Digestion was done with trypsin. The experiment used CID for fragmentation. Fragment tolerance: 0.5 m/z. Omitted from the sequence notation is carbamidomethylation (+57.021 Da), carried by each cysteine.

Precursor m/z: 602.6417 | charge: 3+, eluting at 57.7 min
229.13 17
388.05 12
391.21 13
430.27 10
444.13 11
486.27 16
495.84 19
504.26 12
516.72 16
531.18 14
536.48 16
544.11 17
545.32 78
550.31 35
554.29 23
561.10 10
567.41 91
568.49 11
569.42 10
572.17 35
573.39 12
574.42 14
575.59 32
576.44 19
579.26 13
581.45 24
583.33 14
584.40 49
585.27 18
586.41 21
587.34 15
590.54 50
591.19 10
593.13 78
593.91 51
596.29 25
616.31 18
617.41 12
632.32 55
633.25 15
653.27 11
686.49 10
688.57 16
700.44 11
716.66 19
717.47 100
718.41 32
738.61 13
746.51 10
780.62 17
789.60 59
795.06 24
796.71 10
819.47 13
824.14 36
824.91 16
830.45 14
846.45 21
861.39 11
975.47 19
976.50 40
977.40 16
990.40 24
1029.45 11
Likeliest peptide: DLGGTSTTQEVTDAVIAK
ID confidence: very strong, 99%
Mods: none
Bonds covered: 13 of 17
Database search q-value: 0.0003
Measured neutral mass: 1804.903 Da
Residues whose order the peaks leave open: D1-L2, G3-T5, T8-Q9
Matched peaks: 229.13 [b2], 430.27 [y4], 444.13 [b5], 495.84 [b10++], 531.18 [b6], 536.48 [b11-H2O++], 545.32 [b11++], 616.31 [y6], 632.32 [b7], 633.25 [b7 iso1], 653.27 [b13++], 700.44 [y7-NH3], 717.47 [y7], 718.41 [y7 iso1], 738.61 [b15++], 789.60 [y16++], 795.06 [b16++], 830.45 [b17++], 861.39 [b9], 990.40 [b10]